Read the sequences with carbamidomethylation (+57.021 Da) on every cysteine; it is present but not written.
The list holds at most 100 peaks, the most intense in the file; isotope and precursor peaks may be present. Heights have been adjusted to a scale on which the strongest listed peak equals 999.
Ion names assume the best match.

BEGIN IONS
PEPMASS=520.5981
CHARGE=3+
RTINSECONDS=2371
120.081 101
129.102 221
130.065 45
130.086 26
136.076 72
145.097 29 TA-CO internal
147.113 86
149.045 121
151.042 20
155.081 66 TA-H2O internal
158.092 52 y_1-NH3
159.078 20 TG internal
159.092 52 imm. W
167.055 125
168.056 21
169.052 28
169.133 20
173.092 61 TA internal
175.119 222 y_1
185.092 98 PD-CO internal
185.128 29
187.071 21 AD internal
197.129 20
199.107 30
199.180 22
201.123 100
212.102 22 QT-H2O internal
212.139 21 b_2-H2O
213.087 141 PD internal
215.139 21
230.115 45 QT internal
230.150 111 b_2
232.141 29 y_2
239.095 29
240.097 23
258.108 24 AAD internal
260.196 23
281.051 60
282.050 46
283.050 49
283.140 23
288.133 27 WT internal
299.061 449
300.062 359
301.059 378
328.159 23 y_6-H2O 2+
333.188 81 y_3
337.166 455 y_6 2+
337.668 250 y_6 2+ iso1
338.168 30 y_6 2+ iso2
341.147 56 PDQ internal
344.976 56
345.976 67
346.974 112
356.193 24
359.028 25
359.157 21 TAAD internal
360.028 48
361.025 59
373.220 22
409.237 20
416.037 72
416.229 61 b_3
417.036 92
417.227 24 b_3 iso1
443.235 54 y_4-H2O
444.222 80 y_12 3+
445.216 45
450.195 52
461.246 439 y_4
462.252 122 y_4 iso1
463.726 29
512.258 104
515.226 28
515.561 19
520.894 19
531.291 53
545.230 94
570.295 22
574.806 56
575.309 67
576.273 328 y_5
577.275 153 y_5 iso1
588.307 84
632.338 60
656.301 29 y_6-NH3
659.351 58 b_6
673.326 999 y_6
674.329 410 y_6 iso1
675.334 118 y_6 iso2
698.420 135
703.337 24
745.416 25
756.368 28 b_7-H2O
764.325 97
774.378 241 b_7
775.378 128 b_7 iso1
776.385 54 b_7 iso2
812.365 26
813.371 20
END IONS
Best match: TKWTAADIPDQTGR
Posterior probability: 0.99
Not ruled out: none close
Modified residues: none; Monoisotopic mass: 1558.7740 Da; Mass error: -1.0 ppm; Matched intensity: 56%

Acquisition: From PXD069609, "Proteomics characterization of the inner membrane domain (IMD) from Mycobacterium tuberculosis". The sample was taken from Mycobacterium tuberculosis TBR27. Sample details: material: inner membrane domain fraction; medium: Middlebrook 7H9 with OADC. Proteolytic enzyme: trypsin. Instrument | Q Exactive.